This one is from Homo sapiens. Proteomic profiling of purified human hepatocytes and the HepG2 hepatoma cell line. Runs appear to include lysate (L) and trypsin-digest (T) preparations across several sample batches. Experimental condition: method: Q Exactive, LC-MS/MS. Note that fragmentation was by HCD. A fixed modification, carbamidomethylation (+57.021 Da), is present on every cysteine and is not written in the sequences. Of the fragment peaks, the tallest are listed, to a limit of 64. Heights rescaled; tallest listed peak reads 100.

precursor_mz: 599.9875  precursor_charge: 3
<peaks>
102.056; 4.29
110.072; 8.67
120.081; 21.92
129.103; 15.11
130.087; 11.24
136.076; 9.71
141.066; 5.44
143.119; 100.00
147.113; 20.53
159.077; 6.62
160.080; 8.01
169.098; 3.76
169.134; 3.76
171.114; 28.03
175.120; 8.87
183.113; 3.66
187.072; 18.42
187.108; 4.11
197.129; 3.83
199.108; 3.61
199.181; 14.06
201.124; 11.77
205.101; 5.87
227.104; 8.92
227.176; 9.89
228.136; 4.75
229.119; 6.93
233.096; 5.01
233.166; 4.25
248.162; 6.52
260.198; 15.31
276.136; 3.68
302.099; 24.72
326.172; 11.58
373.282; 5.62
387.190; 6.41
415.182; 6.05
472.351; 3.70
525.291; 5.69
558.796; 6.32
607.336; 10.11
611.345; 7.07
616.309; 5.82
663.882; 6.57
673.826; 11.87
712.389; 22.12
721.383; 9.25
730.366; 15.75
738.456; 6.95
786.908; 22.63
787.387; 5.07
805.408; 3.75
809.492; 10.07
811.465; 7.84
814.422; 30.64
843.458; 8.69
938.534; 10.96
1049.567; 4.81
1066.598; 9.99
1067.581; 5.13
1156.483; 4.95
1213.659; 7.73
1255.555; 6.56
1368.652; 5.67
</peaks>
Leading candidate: AVGEDLFQEAHEVILK
Assignment confidence: 99%
Competing matches: nothing close
Formula: C81H128N20O26 | Monoisotopic mass: 1796.9309 Da | Precursor mass error: +5.4 ppm | Share of listed intensity explained: 67% | Bonds covered: 12 of 15 | Species: Homo sapiens | Measured neutral mass: 1796.941 Da
Marked peaks: 147.113 y1 | 260.198 y2 | 373.282 y3 | 472.351 y4 | 738.456 y6 | 809.492 y7 | 938.534 y8 | 1066.598 y9 | 1213.659 y10 | 607.336 y10(2+) | 663.882 y11(2+) | 814.422 y14(2+) | 171.114 b2 | 228.136 b3 | 129.103 y1-H2O | 130.087 y1-NH3 | 1049.567 y9-NH3 | 525.291 y9-NH3(2+) | 712.389 y12-H2O(2+) | 143.119 a2 | 159.077 internal-GE-CO | 187.072 internal-GE | 199.181 internal-IL-CO | 201.124 internal-DL-CO | 227.176 internal-IL | 229.119 internal-DL | 276.136 internal-FQ | 302.099 internal-GED | 415.182 internal-GEDL | 102.056 E immonium | 110.072 H immonium | 120.081 F immonium